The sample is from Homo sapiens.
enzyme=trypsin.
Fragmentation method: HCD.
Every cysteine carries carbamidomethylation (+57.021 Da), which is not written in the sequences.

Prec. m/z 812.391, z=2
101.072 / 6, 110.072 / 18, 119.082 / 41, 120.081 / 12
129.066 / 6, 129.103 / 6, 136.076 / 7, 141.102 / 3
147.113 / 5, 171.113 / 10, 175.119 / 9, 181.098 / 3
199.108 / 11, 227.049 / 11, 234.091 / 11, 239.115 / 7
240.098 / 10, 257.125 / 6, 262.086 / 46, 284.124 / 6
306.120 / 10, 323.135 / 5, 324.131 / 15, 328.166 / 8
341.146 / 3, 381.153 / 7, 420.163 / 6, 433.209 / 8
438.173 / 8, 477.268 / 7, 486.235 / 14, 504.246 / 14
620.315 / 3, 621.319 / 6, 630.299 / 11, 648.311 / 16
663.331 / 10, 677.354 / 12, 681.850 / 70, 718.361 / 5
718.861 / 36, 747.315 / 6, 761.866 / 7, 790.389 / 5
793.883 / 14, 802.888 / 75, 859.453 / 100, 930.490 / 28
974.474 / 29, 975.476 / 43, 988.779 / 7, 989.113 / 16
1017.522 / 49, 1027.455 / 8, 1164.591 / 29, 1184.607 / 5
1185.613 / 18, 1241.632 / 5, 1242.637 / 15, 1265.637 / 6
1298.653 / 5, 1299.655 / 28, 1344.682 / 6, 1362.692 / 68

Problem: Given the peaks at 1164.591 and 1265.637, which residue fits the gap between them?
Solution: The two peaks differ by 101.046; this matches threonine (T), residue mass 101.048.

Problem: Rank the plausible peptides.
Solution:
#1 TCPTFSAPVGESATAK, 0.99

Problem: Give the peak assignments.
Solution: 120.081 (immonium F); 129.103 (y1-H2O); 147.113 (y1); 171.113 (int(PT-CO)); 181.098 (int(PT-H2O)); 199.108 (int(PT)); 234.091 (a2); 262.086 (b2); 433.209 (int(PTFS)); 477.268 (y5); 504.246 (int(PTFSA)); 663.331 (y7); 681.850 (y14 2+); 747.315 (b7-H2O); 761.866 (y15 2+); 859.453 (y9); 930.490 (y10); 1017.522 (y11); 1164.591 (y12); 1265.637 (y13); 1344.682 (y14-H2O); 1362.692 (y14)

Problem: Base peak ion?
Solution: At m/z 859.453 the ion is y9, which denotes the last 9 residues (PVGESATAK), charge 1+.